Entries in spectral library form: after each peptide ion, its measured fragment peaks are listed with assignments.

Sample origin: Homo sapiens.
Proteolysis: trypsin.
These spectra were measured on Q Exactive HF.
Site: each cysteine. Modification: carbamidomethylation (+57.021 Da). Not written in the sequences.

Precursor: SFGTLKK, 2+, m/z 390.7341
* 101.071,4
* 101.108,2 <imm(K)>
* 116.071,8
* 129.102,100 <y1-H2O>
* 130.086,32 <y1-NH3>
* 136.076,25
* 143.081,9
* 147.113,41 <y1>
* 153.066,3
* 154.050,4
* 161.002,7
* 161.092,23
* 175.119,2
* 187.144,5
* 189.086,8
* 202.086,4
* 218.976,2
* 226.155,8
* 235.074,4
* 236.985,2
* 242.186,9
* 244.165,44
* 246.123,16
* 247.107,40
* 252.963,3
* 257.197,8 <y2-H2O>
* 258.180,4 <y2-NH3>
* 261.127,5
* 264.134,7 <a3>
* 264.163,4
* 274.119,12 <b3-H2O>
* 275.101,3
* 275.208,24 <y2>
* 307.678,7
* 327.184,2
* 330.144,2
* 331.139,5
* 331.196,18
* 339.679,2
* 348.158,4
* 357.154,3
* 358.143,2
* 359.182,2
* 372.723,2
* 373.217,6
* 375.166,16 <b4-H2O>
* 376.149,7
* 381.728,11 <p-H2O^2>
* 382.223,23 <p-NH3^2>
* 388.289,7 <y3>
* 426.270,5
* 443.228,5
* 444.221,5
* 444.281,9
* 470.240,2
* 488.247,5 <b5-H2O>
* 489.340,16 <y4>
* 527.319,12
* 591.316,10
* 614.351,12
* 616.346,5 <b6-H2O>
* 635.342,4
* 652.405,3
* 678.343,8
How sure: 95%

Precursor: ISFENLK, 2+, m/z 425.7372
* 103.082,9
* 110.072,9
* 120.081,100 <imm(F)>
* 121.068,8
* 125.789,8
* 129.103,34 <y1-H2O>
* 135.089,9
* 145.331,8
* 147.113,15 <y1>
* 156.152,8
* 173.129,34 <a2>
* 175.119,18
* 201.124,10 <b2>
* 207.113,10
* 209.180,11
* 244.093,8 <int EN>
* 260.197,12 <y2>
* 306.024,14
* 339.482,9
* 343.585,7
* 357.210,9 <y3-NH3>
* 374.239,13 <y3>
* 591.276,12 <b5>
* 650.345,11 <y5>
* 737.392,63 <y6>
* 737.517,10
How sure: 99%